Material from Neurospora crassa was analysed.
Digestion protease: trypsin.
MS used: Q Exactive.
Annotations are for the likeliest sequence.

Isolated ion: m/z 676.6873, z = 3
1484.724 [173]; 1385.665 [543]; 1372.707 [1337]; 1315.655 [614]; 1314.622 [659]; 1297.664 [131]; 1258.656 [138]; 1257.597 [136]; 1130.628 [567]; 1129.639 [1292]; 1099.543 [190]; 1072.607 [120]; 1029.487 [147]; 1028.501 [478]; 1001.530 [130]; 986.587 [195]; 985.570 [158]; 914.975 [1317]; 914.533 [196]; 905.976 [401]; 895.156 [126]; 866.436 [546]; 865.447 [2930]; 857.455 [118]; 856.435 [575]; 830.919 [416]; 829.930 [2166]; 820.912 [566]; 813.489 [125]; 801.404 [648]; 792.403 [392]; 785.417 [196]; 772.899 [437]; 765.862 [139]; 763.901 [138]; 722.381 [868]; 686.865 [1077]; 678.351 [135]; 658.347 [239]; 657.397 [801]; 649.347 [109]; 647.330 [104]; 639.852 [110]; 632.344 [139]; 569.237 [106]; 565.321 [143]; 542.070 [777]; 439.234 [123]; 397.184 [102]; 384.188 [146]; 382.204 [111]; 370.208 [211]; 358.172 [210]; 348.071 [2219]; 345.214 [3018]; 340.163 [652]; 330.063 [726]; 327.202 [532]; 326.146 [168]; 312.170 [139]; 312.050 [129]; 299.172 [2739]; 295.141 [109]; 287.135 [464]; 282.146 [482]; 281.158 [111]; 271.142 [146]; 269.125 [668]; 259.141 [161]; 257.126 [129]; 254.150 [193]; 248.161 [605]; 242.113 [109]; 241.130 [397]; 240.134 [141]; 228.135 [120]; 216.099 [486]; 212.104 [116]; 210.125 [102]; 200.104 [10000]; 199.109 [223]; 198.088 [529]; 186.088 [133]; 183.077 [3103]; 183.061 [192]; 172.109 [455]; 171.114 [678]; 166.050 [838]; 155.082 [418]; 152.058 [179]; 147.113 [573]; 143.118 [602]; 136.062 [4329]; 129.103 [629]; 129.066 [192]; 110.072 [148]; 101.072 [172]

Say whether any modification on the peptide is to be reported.
No reportable modification.

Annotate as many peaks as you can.
147.113: y1 +K, 248.161: y2 +T, 345.214: y3 +P, 657.397: y6 +PSK, 813.489: y7 +R, 914.533: y8 +T, 985.570: y9 +A, 1072.607: y10 +S, 1129.639: y11 +G, 565.321: y11++, 1258.656: y12 +E, 658.347: y13++ +G, 1372.707: y14 +G, 686.865: y14++, 722.381: y15++ +A, 772.899: y16++ +T, 801.404: y17++ +G, 829.930: y18++ +G, 865.447: y19++ +A, 914.975: y20++ +V, 200.104: b2 +AQ, 299.172: b3 +V, 370.208: b4 +A, 129.103: y1-H2O, 327.202: y3-H2O, 1297.664: y13-H2O, 649.347: y13-H2O++, 678.351: y14-NH3++, 763.901: y16-H2O++, 792.403: y17-H2O++, 820.912: y18-H2O++, 856.435: y19-H2O++, 905.976: y20-H2O++, 183.077: b2-NH3, 281.158: b3-H2O, 282.146: b3-NH3, 172.109: a2, 129.066: AG internal, 143.118: VA-CO internal, 171.114: VA internal, 186.088: AGG internal, 198.088: GGT-H2O internal, 199.109: PT internal, 216.099: GGT internal, 228.135: QV internal, 287.135: AGGT internal, 101.072: immonium Q

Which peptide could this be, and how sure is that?
AQVAGGTAGGEGSATRPSKPTK
Confidence in the match: very strong
Alternatives: none

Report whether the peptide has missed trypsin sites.
Missed cleavages: none.

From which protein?
Na(+)/H(+) antiporter 2 (NCU00430, Q7RXS9), residues 752 to 773.

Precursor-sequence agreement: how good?
Against the calculated m/z of 676.6871, the error is +0.2 ppm.

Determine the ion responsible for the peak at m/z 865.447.
At m/z 865.447: y19++, corresponding to the last 19 residues (AGGTAGGEGSATRPSKPTK), charge 2+.